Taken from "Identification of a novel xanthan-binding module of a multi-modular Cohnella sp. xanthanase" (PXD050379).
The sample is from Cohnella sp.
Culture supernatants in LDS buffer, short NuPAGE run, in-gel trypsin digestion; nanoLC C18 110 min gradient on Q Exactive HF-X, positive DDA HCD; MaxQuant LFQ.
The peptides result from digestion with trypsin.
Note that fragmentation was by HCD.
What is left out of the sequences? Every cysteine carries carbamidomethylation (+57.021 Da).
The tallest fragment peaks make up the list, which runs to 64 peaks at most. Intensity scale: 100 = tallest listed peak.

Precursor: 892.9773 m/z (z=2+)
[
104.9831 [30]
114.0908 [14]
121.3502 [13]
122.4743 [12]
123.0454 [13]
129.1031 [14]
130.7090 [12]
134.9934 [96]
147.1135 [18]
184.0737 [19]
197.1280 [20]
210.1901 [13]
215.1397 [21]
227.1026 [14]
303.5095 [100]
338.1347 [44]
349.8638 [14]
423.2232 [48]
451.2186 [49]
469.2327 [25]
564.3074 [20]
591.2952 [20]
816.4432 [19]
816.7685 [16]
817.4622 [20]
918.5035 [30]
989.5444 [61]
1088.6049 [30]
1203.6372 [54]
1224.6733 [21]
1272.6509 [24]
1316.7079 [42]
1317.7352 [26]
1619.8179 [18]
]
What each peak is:
y1-H2O	129.1031
y1	147.1135
internal TL-H2O	197.1280
internal TL	215.1397
b2	227.1026
b3-H2O	338.1347
b4-H2O	451.2186
b4	469.2327
b5-H2O	564.3074
y6	591.2952
y8	817.4622
y9	918.5035
y10	989.5444
y11	1088.6049
y12	1203.6372
y13	1316.7079
Sequences that fit: {"EPEIIDVATLLNAMGAK": "99%"}
Chemical formula: C78H133N19O26S
Precursor error: +0.6 ppm
Matched intensity: 49%
Bonds covered: 9 of 16
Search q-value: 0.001
Observed mass: 1783.940 Da
Residues the ladder does not order: E1-P2, E3-I4, N12-A16